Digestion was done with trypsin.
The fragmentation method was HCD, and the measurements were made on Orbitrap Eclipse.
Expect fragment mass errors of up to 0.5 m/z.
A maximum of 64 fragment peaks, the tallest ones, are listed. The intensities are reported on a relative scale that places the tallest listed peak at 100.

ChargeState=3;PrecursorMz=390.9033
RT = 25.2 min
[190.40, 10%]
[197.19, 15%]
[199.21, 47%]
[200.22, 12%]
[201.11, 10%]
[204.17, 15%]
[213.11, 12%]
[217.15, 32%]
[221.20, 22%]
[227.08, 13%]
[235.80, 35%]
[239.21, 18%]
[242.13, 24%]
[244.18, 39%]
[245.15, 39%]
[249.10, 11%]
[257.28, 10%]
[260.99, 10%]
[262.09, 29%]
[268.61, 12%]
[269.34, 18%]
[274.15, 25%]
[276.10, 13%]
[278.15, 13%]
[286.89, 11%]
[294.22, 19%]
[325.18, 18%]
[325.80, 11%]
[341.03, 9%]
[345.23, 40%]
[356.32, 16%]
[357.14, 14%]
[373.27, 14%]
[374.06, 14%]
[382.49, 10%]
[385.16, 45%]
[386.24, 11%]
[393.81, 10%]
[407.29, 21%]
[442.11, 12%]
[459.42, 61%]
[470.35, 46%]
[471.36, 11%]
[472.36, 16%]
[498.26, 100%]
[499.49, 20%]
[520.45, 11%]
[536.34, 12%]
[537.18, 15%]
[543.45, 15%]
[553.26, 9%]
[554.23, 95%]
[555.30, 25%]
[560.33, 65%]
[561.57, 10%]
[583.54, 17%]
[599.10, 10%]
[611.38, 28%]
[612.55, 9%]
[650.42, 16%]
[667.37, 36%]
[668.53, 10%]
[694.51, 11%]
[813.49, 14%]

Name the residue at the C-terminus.
Arginine, R.

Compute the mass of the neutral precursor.
It comes to 1169.688 Da, via (m/z − 1.00728) × 3.

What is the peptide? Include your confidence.
VREIITNAVR
Confidence: 0.99
Close rivals: nothing close

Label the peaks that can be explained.
274.15 [y2], 345.23 [y3], 393.81 [y7++], 459.42 [y4], 498.26 [b4], 536.34 [y9++], 560.33 [y5], 611.38 [b5], 612.55 [b5 13C]

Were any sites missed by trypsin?
Missed after R2; count 1.

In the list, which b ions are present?
b4 and b5.